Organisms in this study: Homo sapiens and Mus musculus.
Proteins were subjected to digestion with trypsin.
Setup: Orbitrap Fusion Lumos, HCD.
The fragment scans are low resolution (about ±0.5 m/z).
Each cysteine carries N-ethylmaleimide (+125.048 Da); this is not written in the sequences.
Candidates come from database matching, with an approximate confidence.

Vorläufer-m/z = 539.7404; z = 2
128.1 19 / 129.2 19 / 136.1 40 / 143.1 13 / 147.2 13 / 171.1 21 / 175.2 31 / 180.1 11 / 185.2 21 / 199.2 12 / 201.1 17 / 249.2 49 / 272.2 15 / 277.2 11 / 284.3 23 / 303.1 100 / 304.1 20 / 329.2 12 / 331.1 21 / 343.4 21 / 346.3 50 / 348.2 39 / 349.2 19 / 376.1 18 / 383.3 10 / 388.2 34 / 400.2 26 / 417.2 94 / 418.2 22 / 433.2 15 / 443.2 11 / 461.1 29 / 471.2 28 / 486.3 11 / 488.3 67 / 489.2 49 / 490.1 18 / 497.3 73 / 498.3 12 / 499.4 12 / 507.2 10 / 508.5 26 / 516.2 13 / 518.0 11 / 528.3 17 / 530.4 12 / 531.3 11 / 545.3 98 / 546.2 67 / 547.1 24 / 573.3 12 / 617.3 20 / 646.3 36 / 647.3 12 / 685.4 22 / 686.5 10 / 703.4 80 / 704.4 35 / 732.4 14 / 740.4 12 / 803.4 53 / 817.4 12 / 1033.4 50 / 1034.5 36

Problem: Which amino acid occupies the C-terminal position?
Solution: Arginine (R).

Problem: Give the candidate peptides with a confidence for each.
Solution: CFGTGAAGNR
How sure: very high, 99%

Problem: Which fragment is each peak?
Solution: 175.2 -> y1, 346.3 -> y3, 417.2 -> y4, 488.3 -> y5, 545.3 -> y6, 646.3 -> y7, 703.4 -> y8, 376.1 -> b2, 433.2 -> b3, 329.2 -> y3-NH3, 400.2 -> y4-NH3, 528.3 -> y6-NH3, 685.4 -> y8-H2O, 516.2 -> b4-H2O, 573.3 -> b5-H2O, 201.1 -> a1, 348.2 -> a2, 418.2 -> y4+i, 647.3 -> y7+i, 686.5 -> y8-H2O+i, 704.4 -> y8+i

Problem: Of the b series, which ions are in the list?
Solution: b2 and b3.

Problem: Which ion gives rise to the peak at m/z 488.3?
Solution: That's y5 at m/z 488.3, in other words the last 5 residues (AAGNR), charge 1+.